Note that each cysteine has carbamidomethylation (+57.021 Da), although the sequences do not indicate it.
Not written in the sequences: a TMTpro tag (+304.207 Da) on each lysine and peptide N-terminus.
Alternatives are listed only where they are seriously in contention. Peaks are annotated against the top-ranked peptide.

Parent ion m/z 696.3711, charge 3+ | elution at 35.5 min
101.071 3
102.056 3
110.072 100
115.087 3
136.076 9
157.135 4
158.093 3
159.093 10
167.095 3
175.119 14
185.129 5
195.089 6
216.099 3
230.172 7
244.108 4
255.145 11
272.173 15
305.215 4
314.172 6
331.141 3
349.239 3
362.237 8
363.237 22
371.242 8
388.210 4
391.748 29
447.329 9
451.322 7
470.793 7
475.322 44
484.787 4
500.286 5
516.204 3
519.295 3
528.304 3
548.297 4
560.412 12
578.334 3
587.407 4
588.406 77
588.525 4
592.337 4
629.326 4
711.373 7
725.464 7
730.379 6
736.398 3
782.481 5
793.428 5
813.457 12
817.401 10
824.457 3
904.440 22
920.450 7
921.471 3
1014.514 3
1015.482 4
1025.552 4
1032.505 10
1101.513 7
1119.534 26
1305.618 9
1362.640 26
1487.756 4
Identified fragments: {"101.07": "Q immonium", "102.06": "E immonium", "110.07": "H immonium", "158.09": "y1-NH3", "159.09": "W immonium", "167.10": "int. HG-CO", "175.12": "y1", "195.09": "int. HG", "216.10": "int. SQ", "244.11": "int. GW", "255.15": "y2-NH3", "272.17": "y2", "305.22": "intact tag", "331.14": "int. GWS", "362.24": "b1", "363.24": "b4++", "371.24": "y3", "391.75": "b5++", "447.33": "a2", "475.32": "b2", "484.79": "b6++", "500.29": "y4", "519.30": "b7-H2O++", "528.30": "b7++", "560.41": "a3", "588.41": "b3", "592.34": "b8++", "629.33": "y5", "725.46": "b4", "730.38": "y6", "782.48": "b5", "817.40": "y7", "904.44": "y8", "1015.48": "y9-NH3", "1032.51": "y9", "1101.51": "y10-H2O", "1119.53": "y10", "1305.62": "y11", "1362.64": "y12"}
ID: GLLHGWSQSSTEEVPR [99%]
Precursor mass error: +7.0 ppm
Matched intensity: 82%
Bond coverage: 15 of 15
Stretches of unproven order: none

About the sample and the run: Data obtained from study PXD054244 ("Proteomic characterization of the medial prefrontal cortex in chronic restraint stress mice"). The biological source of the sample is Mus musculus. Experimental condition: material: medial prefrontal cortex. For digestion, trypsin was used. Mass spectrometer: Orbitrap Fusion Lumos.